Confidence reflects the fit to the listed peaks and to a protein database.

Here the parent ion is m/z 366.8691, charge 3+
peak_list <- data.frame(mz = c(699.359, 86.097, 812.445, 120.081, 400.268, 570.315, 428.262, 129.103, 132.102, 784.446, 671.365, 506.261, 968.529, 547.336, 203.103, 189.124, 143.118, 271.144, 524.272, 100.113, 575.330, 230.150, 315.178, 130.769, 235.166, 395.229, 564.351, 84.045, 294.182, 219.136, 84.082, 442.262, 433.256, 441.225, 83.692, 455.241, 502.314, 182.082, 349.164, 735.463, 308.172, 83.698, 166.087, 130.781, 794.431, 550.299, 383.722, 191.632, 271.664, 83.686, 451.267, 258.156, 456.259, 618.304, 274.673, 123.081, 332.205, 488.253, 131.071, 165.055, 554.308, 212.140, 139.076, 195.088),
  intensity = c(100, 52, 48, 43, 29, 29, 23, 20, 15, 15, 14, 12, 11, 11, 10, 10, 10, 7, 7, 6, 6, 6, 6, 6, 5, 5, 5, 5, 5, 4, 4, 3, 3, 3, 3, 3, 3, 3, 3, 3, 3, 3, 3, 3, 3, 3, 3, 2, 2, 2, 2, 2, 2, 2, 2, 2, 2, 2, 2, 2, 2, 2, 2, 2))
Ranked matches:
1. TRGIFETKF (99%)
PTMs: none
Elemental formula: C51H79N13O14
Calculated mass: 1097.5869 Da
Precursor error: -1.3 ppm
Share of listed intensity explained: 35%
Cleavages seen: 7 of 8
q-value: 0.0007
Labelled peaks: 86.097 (immonium L/I), 120.081 (immonium F), 400.268 (a4), 428.262 (b4), 506.261 (y4-H2O), 547.336 (a5), 524.272 (y4), 575.330 (b5), 315.178 (b3), 395.229 (y3), 84.045 (immonium E-H2O), 294.182 (y2), 84.082 (immonium K-NH3), 166.087 (y1), 258.156 (b2)

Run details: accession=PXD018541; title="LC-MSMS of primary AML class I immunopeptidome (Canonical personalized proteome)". The specimen is from Homo sapiens. The study sought tumor-specific antigens for an anti-leukemia vaccine by deep profiling of MHC class I-presented peptides from primary acute myeloid leukemia samples of 19 patients. Immunopeptidomes were searched against personalized canonical proteomes derived from each patient's RNA sequencing. One patient sample was expanded as a xenograft tumor in immunodeficient mice. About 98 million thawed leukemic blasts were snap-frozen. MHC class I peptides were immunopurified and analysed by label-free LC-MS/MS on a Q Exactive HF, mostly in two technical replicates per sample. Sample conditions: material: xenograft tumor from NSG mouse; clinical group: acute myeloid leukemia; extract: MHC class I peptides. The peptides were measured without protease digestion. Run on Q Exactive HF.